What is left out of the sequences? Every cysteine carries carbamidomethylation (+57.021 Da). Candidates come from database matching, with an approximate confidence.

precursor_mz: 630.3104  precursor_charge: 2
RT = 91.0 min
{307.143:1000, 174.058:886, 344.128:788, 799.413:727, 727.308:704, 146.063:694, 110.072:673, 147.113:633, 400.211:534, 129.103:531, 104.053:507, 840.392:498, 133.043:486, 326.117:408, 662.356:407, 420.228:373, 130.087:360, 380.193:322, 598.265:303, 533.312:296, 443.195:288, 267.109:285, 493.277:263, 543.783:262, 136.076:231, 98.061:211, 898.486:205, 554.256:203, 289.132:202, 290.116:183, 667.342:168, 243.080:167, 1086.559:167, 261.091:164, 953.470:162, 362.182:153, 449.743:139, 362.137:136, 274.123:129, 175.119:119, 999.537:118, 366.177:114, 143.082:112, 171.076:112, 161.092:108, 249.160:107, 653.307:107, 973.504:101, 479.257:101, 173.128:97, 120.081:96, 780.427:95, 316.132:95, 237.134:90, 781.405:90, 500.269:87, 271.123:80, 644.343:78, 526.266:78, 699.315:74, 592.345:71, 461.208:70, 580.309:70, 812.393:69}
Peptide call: (ac)-MSTVHEILCK
Probability correct: 0.99
Calculated mass: 1258.6050 Da | Matched intensity: 84% | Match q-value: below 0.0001 | Organism: Mus musculus | Precursor neutral mass: 1258.606 Da | Order taken from the database: none
Fragment annotation: 307.143 -> y2 | 174.058 -> b1 | 344.128 -> b3-H2O | 799.413 -> y6 | 727.308 -> b6 | 146.063 -> a1 | 110.072 -> immonium H | 147.113 -> y1 | 400.211 -> y6^2 | 129.103 -> y1-H2O | 104.053 -> immonium M | 840.392 -> b7 | 133.043 -> immonium C(cam) | 662.356 -> y5 | 420.228 -> y3 | 130.087 -> y1-NH3 | 380.193 -> int HEI | 598.265 -> b5 | 533.312 -> y4 | 443.195 -> b4-H2O | 267.109 -> int HE | 493.277 -> int HEIL | 543.783 -> y9^2 | 898.486 -> y7 | 289.132 -> y2-H2O | 290.116 -> y2-NH3 | 243.080 -> b2-H2O | 1086.559 -> y9 | 261.091 -> b2 | 953.470 -> b8 | 362.182 -> int HEI-H2O | 449.743 -> y7^2 | 362.137 -> b3 | 274.123 -> int LC | 999.537 -> y8 | 366.177 -> int VHE | 237.134 -> int VH | 781.405 -> y6-H2O | 500.269 -> y8^2 | 644.343 -> y5-H2O | 699.315 -> a6 | 461.208 -> b4 | 812.393 -> a7

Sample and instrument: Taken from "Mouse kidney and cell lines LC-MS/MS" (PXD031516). The sample under study is from Mus musculus. Digestion was done with trypsin. Acquired with HCD fragmentation.